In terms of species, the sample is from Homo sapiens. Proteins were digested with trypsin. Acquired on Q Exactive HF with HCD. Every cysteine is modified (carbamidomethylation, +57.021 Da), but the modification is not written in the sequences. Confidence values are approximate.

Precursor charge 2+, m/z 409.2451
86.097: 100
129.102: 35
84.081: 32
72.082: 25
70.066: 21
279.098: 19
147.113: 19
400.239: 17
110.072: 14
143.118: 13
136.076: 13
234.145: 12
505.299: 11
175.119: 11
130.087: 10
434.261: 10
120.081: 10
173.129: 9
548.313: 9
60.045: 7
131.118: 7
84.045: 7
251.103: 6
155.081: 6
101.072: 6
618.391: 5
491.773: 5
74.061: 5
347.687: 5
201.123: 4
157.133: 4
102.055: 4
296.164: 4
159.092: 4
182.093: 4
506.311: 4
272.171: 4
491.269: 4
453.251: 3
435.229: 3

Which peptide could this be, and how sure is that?
QALASISK (confidence 0.99)

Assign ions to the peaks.
60.045 imm. S; 84.045 imm. Q-NH3; 84.081 imm. K-NH3; 86.097 imm. L/I; 101.072 a1; 129.102 y1-H2O; 130.087 y1-NH3; 147.113 y1; 173.129 internal-SI-CO; 182.093 b2-H2O; 201.123 internal-SI; 234.145 y2; 296.164 b3-NH3; 400.239 precursor-H2O 2+; 434.261 y4; 453.251 b5-H2O; 505.299 y5

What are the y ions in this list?
y1, y2, y4 and y5.

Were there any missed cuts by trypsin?
It has none.

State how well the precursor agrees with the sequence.
Error +6.3 ppm vs. calculated m/z 409.2425.